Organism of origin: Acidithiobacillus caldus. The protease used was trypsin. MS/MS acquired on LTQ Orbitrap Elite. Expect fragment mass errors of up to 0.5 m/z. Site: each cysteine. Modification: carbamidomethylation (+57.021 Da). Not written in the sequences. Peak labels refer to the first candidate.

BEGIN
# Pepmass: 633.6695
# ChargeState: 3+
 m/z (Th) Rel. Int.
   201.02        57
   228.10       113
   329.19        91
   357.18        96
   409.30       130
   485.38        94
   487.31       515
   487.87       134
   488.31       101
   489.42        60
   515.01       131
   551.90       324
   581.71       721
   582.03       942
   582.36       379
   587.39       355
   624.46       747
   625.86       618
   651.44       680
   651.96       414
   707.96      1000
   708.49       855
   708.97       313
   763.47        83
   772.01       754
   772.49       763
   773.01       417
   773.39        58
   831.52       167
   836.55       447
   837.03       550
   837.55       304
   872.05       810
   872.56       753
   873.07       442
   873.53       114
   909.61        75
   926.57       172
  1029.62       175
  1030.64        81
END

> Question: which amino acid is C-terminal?
That is lysine (K).

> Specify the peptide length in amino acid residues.
The peptide has 19 residues.

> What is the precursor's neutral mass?
1897.987 Da; that is (m/z − 1.00728) times 3.

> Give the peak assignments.
409.30 is y8^2, 487.31 is y10^2 +GV, 551.90 is y11^2 +E, 587.39 is y12^2 +A, 651.44 is y13^2 +Q, 707.96 is y14^2 +L, 772.01 is y15^2 +Q, 515.01 is y15^3, 836.55 is y16^2 +E, 872.05 is y17^2 +A, 582.03 is y17^3, 228.10 is b3 +GVA, 357.18 is b4 +E, 485.38 is b5 +Q, 926.57 is b9, 201.02 is y2-NH3, 909.61 is b9-NH3, 329.19 is a4

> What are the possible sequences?
GVAEQLQAEGVRGDTGIAK
Confidence: 0.99

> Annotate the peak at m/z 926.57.
The ion b9 accounts for m/z 926.57: the first 9 residues (GVAEQLQAE), charge 1+.